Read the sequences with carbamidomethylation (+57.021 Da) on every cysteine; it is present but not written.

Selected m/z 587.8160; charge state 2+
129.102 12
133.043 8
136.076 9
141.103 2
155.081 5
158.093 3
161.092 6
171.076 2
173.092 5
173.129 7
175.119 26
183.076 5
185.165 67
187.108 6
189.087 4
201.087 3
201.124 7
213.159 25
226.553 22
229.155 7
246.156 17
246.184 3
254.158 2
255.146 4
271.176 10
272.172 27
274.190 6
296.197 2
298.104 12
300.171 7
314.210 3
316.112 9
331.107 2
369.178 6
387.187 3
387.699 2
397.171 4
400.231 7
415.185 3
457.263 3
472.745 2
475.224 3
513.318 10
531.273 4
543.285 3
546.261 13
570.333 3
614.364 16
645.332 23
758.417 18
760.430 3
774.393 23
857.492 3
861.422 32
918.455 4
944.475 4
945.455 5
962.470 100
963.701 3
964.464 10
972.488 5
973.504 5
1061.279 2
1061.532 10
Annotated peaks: 175.119 y1 +R | 272.172 y2 +P | 400.231 y3 +Q | 513.318 y4 +L | 614.364 y5 +T | 774.393 y6 +C | 387.699 y6++ | 861.422 y7 +S | 962.470 y8 +T | 1061.532 y9 +V | 531.273 y9++ | 213.159 b2 +IV | 314.210 b3 +T | 158.093 y1-NH3 | 255.146 y2-NH3 | 945.455 y8-NH3 | 296.197 b3-H2O | 185.165 a2 | 161.092 internal-TS-CO | 171.076 internal-TS-H2O | 173.129 internal-VT-CO | 189.087 internal-TS | 201.124 internal-VT | 133.043 imm C(cam)
Match: IVTSCTLQPR [99%]
Modifications: only the fixed ones; Elemental formula: C49H87N15O16S; Precursor error: -0.1 ppm; Intensity explained: 59%; Protein: 4Fe-4S dicluster domain-containing protein (CBS1_01710, A0ABX5QQC3); Residues: 57-66; Taxon: Fervidobacterium changbaicum; Measured neutral mass: 1173.617 Da; Peptide ends: one end was not made by the enzyme; Residues whose order the peaks leave open: none

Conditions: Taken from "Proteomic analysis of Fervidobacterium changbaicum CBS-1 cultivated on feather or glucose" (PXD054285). Sample origin: Fervidobacterium changbaicum. Conditions of this sample: strain: CBS-1; genome: CP026721. The digestion used trypsin. Acquisition was done on Orbitrap Exploris 480.